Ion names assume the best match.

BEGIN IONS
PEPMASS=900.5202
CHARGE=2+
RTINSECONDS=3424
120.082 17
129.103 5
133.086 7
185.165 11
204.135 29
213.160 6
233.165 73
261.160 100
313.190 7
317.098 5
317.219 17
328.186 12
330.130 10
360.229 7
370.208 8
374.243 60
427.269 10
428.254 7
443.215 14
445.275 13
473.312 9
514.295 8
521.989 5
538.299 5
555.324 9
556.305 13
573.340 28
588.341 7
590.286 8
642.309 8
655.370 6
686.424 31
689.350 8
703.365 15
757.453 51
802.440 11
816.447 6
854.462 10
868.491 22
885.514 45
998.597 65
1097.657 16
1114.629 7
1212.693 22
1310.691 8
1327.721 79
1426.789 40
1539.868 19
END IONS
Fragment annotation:
204.135	y(2) +GK
317.219	y(3) +L
445.275	y(4) +Q
573.340	y(5) +Q
686.424	y(6) +L
757.453	y(7) +A
885.514	y(8) +Q
998.597	y(9) +L
1097.657	y(10) +V
1212.693	y(11) +D
1327.721	y(12) +D
1426.789	y(13) +V
1539.868	y(14) +L
261.160	b(2) +FI
374.243	b(3) +L
473.312	b(4) +V
588.341	b(5) +D
703.365	b(6) +D
802.440	b(7) +V
1114.629	b(10) +LQA
129.103	y(1)-18
427.269	y(4)-18
428.254	y(4)-17
556.305	y(5)-17
868.491	y(8)-17
1310.691	y(12)-17
233.165	a(2)
185.165	int(LV-28)
213.160	int(LV)
328.186	int(LVD)
330.130	int(VDD)
370.208	int(LQQ)
443.215	int(LVDD)
120.082	imm F
Candidate peptides: {"FILVDDVLQALQQLGK": "confident"}
PTMs: none
Calculated monoisotopic mass: 1799.0193 Da
Precursor mass error: +3.6 ppm
Matched intensity: 90%
Bonds covered: 13 of 15
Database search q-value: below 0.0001
Order not shown by the fragments: F1-I2, G15-K16

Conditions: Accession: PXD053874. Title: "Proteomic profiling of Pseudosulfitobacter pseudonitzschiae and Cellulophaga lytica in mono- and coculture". Organisms in this study: Cellulophaga lytica and Pseudosulfitobacter pseudonitzschiae. Experimental condition: material: cells from agar colonies; medium: RMAR agar (1.2% agar). The protease used was trypsin. For these measurements the instrument was Orbitrap Exploris 480 and fragmentation was done by HCD.